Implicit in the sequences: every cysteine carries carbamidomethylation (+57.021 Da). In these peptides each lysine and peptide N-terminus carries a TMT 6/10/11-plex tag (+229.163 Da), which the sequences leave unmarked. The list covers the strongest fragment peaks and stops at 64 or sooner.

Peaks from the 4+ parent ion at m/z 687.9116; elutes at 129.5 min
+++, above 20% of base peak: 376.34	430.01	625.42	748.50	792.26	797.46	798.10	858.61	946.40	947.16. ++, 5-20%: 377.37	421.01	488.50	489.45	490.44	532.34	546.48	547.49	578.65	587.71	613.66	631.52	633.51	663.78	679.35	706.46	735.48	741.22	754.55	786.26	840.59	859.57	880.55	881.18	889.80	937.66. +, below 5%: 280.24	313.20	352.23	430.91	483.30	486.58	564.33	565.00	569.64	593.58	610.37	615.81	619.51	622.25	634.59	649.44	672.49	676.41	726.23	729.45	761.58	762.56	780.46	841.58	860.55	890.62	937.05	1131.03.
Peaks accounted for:
  376.34 y_1 +K
  489.45 y_2 +L
  546.48 y_3 +G
  633.51 y_4 +S
  761.58 y_6 +AG
  858.61 y_7 +P
  430.01 y_7^2
  486.58 y_8^2 +L
  578.65 y_10^2 +PS
  613.66 b_7^2
  741.22 b_10^2 +PSA
  797.46 b_11^2 +L
  889.80 b_13^2 +PS
  946.40 b_14^2 +L
  672.49 y_5-H2O
  840.59 y_7-H2O
  377.37 y_1 M+1
  490.44 y_2 M+1
  547.49 y_3 M+1
  634.59 y_4 M+1
  859.57 y_7 M+1
Top hit: EKPQANVPSALPSLPAGSGLK
Estimated probability: 99%
Competing matches: none
Modified residues: only the fixed ones; Chemical formula: C115[13C]12H213N28[15N]3O35; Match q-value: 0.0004; Measured neutral mass: 2747.617 Da; Residues the ladder does not order: E1-V7, P8-A10, P12-S13, A16-G17

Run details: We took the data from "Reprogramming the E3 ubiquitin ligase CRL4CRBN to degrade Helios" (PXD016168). This sample is of Homo sapiens origin. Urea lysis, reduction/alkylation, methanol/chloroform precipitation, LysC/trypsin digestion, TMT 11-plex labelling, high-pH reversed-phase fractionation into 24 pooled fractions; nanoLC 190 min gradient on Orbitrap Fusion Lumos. Sample details: run type: fraction series; strain: Jurkat; material: cells; health: T-cell acute lymphoblastic leukemia cell line; time: 4 hours; tmt channels: vehicle (DMSO) x3, ALV1 1 µM, ALV2 1 µM; fraction: 10. The proteins underwent trypsin digestion. MS2 spectra: CID, acquired on Orbitrap Fusion Lumos. Low-resolution MS/MS; allow 0.5 m/z on fragment masses.